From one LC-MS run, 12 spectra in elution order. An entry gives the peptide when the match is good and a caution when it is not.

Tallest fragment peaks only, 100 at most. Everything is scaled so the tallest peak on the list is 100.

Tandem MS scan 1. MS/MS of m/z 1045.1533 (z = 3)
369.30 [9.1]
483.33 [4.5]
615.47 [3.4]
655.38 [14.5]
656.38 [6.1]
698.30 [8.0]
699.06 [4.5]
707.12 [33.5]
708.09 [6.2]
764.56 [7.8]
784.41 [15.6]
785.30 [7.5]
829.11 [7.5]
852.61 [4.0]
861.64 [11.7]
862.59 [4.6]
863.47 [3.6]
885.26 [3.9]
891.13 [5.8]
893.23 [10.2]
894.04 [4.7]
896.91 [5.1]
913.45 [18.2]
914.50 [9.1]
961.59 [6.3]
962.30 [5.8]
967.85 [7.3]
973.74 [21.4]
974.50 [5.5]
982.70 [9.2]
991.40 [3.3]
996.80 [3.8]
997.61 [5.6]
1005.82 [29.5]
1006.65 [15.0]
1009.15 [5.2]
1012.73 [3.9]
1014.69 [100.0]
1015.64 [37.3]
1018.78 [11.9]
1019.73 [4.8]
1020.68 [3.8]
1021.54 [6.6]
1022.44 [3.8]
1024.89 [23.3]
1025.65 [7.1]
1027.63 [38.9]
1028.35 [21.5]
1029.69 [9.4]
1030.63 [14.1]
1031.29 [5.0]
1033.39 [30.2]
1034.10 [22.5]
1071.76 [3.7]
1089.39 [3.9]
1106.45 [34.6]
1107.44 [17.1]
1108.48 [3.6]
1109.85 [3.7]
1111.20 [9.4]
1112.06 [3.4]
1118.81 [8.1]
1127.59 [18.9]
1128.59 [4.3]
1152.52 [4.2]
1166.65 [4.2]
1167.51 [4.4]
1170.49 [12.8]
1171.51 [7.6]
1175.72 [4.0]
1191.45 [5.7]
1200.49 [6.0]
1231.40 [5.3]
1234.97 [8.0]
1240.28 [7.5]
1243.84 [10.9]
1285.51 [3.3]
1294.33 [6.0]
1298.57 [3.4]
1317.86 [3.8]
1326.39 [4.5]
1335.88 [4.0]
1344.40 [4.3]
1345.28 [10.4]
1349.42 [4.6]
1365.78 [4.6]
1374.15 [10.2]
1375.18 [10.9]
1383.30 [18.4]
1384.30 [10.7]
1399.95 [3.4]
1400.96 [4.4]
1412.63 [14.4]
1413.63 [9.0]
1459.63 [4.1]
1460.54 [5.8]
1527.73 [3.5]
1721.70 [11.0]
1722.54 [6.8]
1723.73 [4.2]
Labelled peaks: no assignments
Best match: unassigned

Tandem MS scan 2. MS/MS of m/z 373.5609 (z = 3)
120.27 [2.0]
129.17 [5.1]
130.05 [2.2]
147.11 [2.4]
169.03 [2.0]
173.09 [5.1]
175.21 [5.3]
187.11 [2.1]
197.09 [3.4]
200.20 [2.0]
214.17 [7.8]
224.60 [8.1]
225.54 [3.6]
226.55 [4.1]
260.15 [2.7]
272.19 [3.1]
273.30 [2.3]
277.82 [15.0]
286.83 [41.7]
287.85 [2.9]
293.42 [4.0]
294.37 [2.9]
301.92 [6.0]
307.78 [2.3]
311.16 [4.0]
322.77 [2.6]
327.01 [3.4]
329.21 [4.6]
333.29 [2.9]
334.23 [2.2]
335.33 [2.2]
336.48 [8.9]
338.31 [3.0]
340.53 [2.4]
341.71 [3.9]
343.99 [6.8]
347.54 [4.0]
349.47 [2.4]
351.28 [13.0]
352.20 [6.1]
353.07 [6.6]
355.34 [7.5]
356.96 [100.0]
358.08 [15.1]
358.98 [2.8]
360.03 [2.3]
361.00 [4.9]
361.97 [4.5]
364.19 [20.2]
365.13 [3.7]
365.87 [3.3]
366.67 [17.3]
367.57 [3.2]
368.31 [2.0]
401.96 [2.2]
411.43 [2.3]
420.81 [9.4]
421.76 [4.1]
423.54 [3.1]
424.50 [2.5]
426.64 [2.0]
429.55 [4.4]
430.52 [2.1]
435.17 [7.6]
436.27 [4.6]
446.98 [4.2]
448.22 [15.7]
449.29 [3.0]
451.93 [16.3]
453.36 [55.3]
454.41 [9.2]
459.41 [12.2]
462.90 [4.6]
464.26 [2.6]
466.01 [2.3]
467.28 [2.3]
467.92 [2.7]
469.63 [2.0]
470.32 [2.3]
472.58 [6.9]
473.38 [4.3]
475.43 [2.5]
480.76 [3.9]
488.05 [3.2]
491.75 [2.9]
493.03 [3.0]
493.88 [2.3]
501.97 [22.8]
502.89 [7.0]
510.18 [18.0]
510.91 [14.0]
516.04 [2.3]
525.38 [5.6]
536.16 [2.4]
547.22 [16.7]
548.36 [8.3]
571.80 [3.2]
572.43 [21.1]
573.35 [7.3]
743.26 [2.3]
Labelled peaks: no assignments
Best match: no confident match

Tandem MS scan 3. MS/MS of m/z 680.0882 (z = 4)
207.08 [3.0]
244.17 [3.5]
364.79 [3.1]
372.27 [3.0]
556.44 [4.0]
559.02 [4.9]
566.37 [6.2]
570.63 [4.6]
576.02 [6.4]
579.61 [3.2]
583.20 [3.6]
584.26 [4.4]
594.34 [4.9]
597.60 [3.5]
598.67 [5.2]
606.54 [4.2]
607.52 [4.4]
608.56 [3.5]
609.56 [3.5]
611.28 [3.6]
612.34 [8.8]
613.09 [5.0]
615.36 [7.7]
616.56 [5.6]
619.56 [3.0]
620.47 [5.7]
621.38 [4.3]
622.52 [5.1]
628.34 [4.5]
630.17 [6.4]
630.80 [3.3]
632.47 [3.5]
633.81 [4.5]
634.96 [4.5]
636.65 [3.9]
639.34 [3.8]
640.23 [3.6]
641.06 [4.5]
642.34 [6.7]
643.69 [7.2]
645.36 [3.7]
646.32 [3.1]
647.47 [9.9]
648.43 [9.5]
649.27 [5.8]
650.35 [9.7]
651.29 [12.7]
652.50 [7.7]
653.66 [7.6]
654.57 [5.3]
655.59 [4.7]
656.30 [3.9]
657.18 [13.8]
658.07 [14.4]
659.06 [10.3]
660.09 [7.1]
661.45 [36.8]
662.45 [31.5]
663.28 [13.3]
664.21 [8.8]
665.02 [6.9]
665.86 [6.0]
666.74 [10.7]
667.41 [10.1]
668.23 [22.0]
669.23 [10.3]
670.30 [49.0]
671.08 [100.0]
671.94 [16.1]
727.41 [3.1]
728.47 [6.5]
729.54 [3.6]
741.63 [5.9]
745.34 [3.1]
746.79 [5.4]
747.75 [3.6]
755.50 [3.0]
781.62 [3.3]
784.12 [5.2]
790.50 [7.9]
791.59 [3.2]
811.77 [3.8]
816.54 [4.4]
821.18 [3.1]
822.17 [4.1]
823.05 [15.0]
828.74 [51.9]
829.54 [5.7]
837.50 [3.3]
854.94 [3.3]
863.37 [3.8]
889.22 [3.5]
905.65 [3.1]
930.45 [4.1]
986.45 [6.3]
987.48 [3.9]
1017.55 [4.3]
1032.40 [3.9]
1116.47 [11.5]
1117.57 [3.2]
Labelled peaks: no assignments
Best match: not identified

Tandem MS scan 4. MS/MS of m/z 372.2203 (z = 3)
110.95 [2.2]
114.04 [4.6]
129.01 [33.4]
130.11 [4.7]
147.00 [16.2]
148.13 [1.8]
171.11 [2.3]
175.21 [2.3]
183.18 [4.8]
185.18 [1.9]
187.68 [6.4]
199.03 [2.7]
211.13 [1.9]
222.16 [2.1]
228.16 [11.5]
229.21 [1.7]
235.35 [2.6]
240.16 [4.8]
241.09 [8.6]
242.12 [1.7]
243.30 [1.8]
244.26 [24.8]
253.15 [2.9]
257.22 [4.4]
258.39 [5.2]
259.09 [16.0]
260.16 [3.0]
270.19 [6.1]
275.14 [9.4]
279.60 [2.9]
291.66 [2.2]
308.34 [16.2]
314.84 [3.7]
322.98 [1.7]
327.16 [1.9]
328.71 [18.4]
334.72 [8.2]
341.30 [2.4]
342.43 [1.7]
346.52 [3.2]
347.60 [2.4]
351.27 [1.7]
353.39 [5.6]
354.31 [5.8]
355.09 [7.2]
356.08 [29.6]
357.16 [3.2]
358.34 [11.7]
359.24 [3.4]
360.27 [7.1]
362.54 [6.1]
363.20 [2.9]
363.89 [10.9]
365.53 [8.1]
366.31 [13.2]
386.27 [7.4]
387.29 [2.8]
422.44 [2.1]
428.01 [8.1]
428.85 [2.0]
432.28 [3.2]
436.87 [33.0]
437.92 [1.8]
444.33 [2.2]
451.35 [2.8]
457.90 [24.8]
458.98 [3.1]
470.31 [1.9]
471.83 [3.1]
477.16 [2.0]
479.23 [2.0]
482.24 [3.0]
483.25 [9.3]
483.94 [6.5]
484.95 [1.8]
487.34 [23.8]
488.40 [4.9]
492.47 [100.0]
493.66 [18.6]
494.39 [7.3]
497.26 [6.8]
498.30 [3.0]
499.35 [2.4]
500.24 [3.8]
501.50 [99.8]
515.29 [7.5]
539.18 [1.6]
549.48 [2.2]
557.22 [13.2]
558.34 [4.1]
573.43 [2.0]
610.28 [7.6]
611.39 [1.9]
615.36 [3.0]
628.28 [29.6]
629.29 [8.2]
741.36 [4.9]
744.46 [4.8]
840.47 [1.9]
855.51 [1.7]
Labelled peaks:
147.00 y1
275.14 y2
487.34 y4
244.26 y4++
615.36 y6
308.34 y6++
744.46 y7
436.87 y8++
501.50 y9++
334.72 y9+++
114.04 b1
500.24 b4
557.22 b5
628.28 b6
741.36 b7
129.01 y1-H2O
363.89 y7-H2O++
492.47 y9-H2O++
482.24 b4-H2O
483.25 b4-NH3
610.28 b6-H2O
366.31 p-H2O+++
488.40 y4 iso1
611.39 b6-H2O iso1
629.29 b6 iso1
Best match: [+42.0106]-AEKEGAIVKK (prob. 98%)
Modified residues: acetylation on the N-terminus
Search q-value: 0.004

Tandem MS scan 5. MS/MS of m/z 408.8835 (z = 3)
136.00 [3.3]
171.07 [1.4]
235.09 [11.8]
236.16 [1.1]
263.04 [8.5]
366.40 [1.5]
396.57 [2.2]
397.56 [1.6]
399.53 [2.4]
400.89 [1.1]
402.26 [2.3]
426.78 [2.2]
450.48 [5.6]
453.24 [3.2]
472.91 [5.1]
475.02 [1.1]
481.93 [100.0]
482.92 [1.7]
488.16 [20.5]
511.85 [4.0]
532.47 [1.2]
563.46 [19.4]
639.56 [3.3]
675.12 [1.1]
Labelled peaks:
481.93 y9++
563.46 y10++
263.04 b2
472.91 y9-H2O++
235.09 a2
136.00 immonium Y
Best match: VYGPTYGSPKR (prob. 65%)

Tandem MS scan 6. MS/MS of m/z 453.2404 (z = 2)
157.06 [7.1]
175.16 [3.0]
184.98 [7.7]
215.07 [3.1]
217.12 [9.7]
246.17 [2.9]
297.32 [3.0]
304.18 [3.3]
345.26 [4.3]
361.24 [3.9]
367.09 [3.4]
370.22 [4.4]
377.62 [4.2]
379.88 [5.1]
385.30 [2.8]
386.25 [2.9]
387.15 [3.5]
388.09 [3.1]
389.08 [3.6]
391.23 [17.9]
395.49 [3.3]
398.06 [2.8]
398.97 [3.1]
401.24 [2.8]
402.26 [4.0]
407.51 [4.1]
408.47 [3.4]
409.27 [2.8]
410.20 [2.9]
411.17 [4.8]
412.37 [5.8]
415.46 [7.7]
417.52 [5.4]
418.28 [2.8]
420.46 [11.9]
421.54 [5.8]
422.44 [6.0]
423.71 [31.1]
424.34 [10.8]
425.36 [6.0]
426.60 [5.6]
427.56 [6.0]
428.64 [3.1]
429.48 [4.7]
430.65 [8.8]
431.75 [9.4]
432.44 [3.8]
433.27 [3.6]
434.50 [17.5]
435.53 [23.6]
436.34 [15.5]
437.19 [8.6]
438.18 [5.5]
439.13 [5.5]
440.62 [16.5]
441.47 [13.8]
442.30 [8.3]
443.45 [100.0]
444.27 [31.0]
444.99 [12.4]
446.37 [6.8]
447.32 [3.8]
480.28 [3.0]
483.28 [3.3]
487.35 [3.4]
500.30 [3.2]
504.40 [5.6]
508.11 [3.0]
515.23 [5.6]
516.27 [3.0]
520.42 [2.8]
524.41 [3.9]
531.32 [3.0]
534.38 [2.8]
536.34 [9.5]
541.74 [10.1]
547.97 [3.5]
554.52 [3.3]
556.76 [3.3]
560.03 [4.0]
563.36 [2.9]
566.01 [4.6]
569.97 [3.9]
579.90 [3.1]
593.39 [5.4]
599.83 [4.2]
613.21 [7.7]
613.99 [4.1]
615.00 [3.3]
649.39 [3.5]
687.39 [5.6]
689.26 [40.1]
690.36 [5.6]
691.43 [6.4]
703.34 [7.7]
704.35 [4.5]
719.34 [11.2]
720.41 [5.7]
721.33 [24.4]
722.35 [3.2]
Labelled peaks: no assignments
Best match: no peptide assigned

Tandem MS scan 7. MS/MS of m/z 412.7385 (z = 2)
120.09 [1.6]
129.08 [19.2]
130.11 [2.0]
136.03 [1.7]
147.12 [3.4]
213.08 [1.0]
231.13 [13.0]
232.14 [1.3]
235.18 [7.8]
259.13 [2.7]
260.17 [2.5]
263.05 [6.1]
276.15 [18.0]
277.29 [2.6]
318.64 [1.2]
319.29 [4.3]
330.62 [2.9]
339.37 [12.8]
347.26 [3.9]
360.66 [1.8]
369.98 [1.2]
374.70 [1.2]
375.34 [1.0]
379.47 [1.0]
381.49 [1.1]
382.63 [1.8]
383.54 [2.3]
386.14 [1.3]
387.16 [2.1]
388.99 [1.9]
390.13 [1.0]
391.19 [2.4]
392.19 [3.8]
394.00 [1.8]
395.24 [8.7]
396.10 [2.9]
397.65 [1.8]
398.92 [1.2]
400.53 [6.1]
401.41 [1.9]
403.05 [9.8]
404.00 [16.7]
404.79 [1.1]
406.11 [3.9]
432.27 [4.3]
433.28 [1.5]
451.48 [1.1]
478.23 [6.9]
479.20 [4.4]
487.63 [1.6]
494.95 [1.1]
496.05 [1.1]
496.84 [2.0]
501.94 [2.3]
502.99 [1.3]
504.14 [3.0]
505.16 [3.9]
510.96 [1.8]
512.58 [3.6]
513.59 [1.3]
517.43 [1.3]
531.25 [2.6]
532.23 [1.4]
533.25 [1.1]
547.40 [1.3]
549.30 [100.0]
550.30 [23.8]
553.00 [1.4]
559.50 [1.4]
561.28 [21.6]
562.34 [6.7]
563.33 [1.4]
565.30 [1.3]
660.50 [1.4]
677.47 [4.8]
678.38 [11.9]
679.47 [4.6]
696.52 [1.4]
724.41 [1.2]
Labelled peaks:
147.12 y1
260.17 y2
391.19 y3
478.23 y4
549.30 y5
677.47 y6
339.37 y6++
276.15 b2
347.26 b3
678.38 b6
129.08 y1-H2O
531.25 y5-H2O
259.13 b2-NH3
319.29 a3
404.00 p-H2O++
550.30 y5 iso1
679.47 b6 iso1
Best match: FKASMIK (prob. 95%)
Modified residues: none
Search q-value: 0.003

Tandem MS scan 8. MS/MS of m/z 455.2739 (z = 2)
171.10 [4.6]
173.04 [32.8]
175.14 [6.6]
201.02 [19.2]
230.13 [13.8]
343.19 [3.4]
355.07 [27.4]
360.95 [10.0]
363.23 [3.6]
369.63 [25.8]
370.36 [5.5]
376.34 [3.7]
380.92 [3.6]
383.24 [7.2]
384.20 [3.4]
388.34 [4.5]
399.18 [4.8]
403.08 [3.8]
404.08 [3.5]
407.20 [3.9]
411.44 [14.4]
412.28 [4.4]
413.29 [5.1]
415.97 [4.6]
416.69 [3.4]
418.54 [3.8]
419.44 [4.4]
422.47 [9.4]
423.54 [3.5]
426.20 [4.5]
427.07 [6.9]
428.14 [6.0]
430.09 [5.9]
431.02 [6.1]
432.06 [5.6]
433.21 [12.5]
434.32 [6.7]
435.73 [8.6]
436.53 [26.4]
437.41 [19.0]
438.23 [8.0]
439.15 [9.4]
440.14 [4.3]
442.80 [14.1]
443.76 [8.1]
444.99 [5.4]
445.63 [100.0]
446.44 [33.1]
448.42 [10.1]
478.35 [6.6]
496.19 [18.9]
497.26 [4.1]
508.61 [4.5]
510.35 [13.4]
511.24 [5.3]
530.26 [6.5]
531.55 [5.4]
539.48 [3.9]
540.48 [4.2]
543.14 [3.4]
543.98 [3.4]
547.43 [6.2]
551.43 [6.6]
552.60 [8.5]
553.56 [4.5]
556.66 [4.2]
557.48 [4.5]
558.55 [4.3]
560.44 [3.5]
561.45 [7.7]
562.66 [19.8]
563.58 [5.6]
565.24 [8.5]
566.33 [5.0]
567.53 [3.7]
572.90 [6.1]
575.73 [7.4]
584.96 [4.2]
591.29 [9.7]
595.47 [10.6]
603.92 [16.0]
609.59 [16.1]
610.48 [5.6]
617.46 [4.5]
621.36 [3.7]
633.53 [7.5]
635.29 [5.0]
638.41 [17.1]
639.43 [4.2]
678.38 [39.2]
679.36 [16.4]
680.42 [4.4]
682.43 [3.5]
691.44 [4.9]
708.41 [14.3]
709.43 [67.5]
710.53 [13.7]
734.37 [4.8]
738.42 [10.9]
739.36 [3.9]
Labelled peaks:
388.34 y3
551.43 y4
638.41 y5
709.43 y6
201.02 b2
635.29 b6
691.44 y6-H2O
173.04 a2
639.43 y5 iso1
710.53 y6 iso1
Best match: SLASYIKK (prob. 90%)
Modified residues: none
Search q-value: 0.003

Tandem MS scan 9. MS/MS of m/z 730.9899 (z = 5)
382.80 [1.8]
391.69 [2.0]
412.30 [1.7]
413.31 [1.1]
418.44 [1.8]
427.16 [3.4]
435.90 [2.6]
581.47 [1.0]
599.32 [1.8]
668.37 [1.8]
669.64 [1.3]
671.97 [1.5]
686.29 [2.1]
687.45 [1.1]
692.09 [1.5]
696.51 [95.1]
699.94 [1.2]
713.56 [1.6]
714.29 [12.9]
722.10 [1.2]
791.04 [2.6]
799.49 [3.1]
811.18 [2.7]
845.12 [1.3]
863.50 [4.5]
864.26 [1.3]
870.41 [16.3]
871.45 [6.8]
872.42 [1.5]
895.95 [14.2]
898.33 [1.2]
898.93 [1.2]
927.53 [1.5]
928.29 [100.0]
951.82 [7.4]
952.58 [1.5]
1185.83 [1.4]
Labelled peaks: no assignments
Best match: not identified

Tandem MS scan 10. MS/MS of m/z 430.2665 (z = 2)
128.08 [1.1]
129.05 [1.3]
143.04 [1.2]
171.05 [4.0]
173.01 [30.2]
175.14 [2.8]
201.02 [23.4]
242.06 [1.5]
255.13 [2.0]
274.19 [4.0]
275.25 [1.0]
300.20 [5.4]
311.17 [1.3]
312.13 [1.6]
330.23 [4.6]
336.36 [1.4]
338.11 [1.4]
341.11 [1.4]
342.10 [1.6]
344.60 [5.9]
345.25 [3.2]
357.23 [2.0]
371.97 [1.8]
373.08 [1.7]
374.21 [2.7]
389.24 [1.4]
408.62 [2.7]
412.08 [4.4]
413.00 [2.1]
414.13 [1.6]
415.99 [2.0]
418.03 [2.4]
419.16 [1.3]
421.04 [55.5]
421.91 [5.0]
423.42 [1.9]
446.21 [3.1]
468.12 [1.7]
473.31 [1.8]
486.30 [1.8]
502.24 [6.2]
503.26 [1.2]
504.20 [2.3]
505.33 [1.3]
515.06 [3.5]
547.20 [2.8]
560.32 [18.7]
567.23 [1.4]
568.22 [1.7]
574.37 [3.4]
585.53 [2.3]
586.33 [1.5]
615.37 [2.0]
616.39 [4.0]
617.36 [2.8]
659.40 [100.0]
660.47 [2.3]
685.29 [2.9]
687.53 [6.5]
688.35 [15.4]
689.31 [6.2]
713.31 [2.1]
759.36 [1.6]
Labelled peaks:
374.21 y3
560.32 y5
659.40 y6
330.23 y6++
201.02 b2
300.20 b3
585.53 b6
713.31 b7
357.23 y3-NH3
173.01 a2
421.04 p-H2O++
660.47 y6 iso1
Best match: SIVSVVQK (prob. 90%)
Modified residues: none
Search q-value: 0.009

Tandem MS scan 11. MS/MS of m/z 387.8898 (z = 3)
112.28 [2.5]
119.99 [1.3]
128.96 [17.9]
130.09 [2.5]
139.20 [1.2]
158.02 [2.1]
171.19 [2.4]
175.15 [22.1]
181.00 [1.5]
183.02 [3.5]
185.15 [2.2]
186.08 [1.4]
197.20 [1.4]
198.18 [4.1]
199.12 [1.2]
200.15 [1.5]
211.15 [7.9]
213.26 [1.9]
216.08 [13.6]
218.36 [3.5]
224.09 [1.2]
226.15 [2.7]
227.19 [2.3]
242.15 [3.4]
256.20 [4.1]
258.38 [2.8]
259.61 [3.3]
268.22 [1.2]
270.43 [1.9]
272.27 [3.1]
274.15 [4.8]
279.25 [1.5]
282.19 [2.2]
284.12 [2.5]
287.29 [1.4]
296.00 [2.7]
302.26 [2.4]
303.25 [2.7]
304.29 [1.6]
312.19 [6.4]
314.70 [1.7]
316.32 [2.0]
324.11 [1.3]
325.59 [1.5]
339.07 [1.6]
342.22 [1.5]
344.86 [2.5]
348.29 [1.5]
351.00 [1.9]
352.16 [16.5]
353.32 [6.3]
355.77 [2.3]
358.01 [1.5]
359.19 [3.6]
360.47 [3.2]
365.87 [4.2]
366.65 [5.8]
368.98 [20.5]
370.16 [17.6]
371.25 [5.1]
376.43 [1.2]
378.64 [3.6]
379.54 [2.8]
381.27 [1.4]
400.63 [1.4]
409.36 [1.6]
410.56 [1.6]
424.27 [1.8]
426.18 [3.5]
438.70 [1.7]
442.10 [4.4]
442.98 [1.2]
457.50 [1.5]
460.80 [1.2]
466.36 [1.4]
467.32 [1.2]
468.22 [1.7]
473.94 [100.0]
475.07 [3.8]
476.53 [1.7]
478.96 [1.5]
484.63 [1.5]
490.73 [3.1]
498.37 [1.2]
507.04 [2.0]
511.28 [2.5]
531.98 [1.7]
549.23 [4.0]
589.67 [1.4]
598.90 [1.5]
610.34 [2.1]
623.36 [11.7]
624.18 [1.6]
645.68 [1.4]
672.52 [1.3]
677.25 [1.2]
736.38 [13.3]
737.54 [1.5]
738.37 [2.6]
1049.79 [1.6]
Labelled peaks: no assignments
Best match: no peptide assigned

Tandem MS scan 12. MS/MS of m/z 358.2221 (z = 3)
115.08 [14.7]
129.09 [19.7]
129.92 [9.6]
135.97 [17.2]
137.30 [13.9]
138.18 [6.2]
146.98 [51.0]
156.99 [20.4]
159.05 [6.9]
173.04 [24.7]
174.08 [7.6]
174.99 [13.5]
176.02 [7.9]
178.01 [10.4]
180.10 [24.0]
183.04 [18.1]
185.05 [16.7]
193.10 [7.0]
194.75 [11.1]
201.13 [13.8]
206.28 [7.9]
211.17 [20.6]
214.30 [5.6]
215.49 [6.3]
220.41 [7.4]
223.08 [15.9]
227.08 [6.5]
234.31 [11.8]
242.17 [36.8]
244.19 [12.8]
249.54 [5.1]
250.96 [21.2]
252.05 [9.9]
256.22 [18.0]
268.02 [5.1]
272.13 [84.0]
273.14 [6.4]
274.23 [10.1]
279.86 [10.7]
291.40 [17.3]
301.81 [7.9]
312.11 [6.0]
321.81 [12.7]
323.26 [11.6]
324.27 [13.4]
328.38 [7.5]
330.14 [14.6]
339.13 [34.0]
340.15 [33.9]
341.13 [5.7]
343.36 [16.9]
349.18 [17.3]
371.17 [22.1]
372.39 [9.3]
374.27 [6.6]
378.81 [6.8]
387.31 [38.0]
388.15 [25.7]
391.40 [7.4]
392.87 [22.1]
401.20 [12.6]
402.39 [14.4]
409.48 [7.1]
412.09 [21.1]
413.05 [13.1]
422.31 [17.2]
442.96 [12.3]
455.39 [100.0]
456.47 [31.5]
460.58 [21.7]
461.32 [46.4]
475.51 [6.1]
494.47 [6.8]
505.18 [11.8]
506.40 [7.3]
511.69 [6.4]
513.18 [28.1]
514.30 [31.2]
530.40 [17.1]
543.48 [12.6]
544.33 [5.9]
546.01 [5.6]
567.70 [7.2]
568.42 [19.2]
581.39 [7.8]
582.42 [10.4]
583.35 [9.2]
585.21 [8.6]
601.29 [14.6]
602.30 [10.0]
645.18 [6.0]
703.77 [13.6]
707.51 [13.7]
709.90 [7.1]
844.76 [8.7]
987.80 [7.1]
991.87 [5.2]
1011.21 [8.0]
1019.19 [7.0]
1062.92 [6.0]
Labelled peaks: no assignments
Best match: not identified

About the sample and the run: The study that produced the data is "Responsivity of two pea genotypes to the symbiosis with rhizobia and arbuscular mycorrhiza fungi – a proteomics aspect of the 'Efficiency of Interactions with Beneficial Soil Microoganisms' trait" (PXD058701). Origin (species): Lathyrus oleraceus. The proteins had been digested by trypsin. How were the spectra acquired? On LTQ Orbitrap, using CID. Fragment masses are of low resolution, good to about 0.5 m/z.